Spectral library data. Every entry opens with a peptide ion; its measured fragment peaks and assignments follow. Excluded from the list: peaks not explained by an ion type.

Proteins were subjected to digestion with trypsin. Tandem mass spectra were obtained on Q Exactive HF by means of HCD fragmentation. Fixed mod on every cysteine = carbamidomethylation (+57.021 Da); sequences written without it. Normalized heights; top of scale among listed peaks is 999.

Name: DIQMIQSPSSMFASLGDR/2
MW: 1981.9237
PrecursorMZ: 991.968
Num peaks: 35
143.118 121 internal LG-28
167.082 42 internal SP-18
171.113 125 internal LG
175.120 119 y1
185.092 34 internal SP
201.124 308 a2
229.119 225 b2
232.112 32 internal QM-28
242.151 68 internal IQ
260.107 81 internal QM
329.182 38 a3
339.166 37 b3-18
347.168 75 y3
357.177 999 b3
373.193 97 internal IQM
471.194 34 b4-17
488.218 367 b4
547.284 91 y5
573.304 25 a5
601.307 63 b5
618.323 56 y6
765.394 54 y7
868.911 25 y16-18(2+)
896.438 25 y8
983.465 44 y9
1070.492 39 y10
1149.537 30 y11-18
1167.549 473 y11
1236.566 24 y12-18
1254.579 372 y12
1364.639 54 y13-18
1365.620 163 b12
1382.639 282 y13
1495.724 113 y14
1626.779 38 y15
Confidence: 99%

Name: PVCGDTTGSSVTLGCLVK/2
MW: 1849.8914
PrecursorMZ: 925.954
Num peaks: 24
129.103 211 y1-18
130.086 154 y1-17
133.043 187 imm(C(cam))
147.113 301 y1
169.134 999 a2
197.129 417 b2
246.181 187 y2
331.144 99 internal LGC
333.087 423 internal CGD
357.159 342 b3
359.265 103 y3
434.134 92 internal CGDT
519.295 121 y4
529.207 255 b5
576.320 434 y5
689.409 200 y6
790.451 361 y7
889.521 96 y8
976.544 132 y9
1120.601 391 y11
1221.665 224 y12
1322.699 159 y13
1494.752 144 y15
1654.781 138 y16
Confidence: 99%

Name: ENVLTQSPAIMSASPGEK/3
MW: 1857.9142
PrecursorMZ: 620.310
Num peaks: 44
129.103 255 y1-18
130.087 92 y1-17
141.102 89 internal PA-28
147.113 148 y1
155.082 53 internal PG
169.098 198 internal PA
185.092 53 internal SP
215.140 61 internal LT
216.099 73 a2
226.083 133 b2-18
230.114 161 internal TQ
244.093 270 b2
256.129 149 internal SPA
258.146 78 y2-18
276.156 61 y2
282.181 100 internal PAI
284.125 171 internal PGE
299.136 50 internal TQS-18
317.146 76 internal TQS
325.152 218 b3-18
333.178 103 y3
343.162 244 b3
371.156 73 internal SPGE
412.222 132 y4-18
430.231 999 y4
438.236 73 b4-18
456.246 75 b4
499.254 60 y5-18
517.263 303 y5
539.283 118 b5-18
544.278 51 y11(2+)
588.300 201 y6
675.332 749 y7
685.347 53 b6
754.373 160 b7-18
772.386 104 b7
788.367 76 y8-18
806.372 611 y8
919.456 170 y9
922.466 53 b9-18
940.478 72 b9
990.499 80 y10
1087.543 112 y11
1174.583 54 y12
Confidence: 99%

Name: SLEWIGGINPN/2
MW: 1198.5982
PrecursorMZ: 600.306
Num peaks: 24
84.045 64 imm(E-18)
86.097 473 imm(L/I)
87.056 50 imm(N)
102.056 68 imm(E)
133.061 63 y1
159.092 488 imm(W)
173.129 390 a2
183.114 29 b2-18
201.124 278 b2
212.104 37 y2-18
213.087 129 y2-17
228.134 81 internal IN
230.114 999 y2
298.119 40 internal EW-18
316.130 61 internal EW
326.146 43 y3-18
327.130 55 y3-17
330.166 167 b3
342.178 59 internal GGIN
344.157 97 y3
429.212 26 internal LEW
488.249 30 a4
498.237 33 b4-18
516.246 69 b4
Confidence: 99%

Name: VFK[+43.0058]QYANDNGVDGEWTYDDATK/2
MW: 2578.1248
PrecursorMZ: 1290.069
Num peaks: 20
219.150 558 a2
247.145 603 b2
248.162 462 y2
301.188 268 y3-18
319.198 390 y3
401.218 267 b3-17
418.247 950 b3
434.226 682 y4
447.238 214 internal FK[+43.0058]Q
529.278 221 b4-17
546.307 279 b4
549.254 779 y5
692.344 234 b5-17
712.319 936 y6
813.363 999 y7
999.443 895 y8
1185.509 817 y10
1300.536 500 y11
1301.541 516 y11 isotope
1456.623 294 y13
Confidence: 90%

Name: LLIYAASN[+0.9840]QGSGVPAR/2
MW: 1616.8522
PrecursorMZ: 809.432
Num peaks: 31
136.076 205 imm(Y)
169.098 51 internal PA
175.120 175 y1
199.181 519 a2
207.114 49 internal YA-28
227.176 999 b2
230.114 76 internal AAS
235.109 135 internal YA
244.093 41 internal N[+0.9840]Q
249.160 144 internal IY-28
277.155 144 internal IY
306.147 58 internal YAA
326.183 89 y3-17
340.260 170 b3
343.209 582 y3
348.193 238 internal IYA
390.241 64 internal LIY
419.229 70 internal IYAA
442.277 41 y4
461.273 137 internal LIYA
499.298 74 y5
586.332 61 y6
643.356 226 y7
754.386 49 y8-17
771.413 275 y8
886.436 200 y9
973.472 463 y10
1044.510 583 y11
1115.548 463 y12
1278.613 386 y13
1391.692 92 y14
Confidence: 99%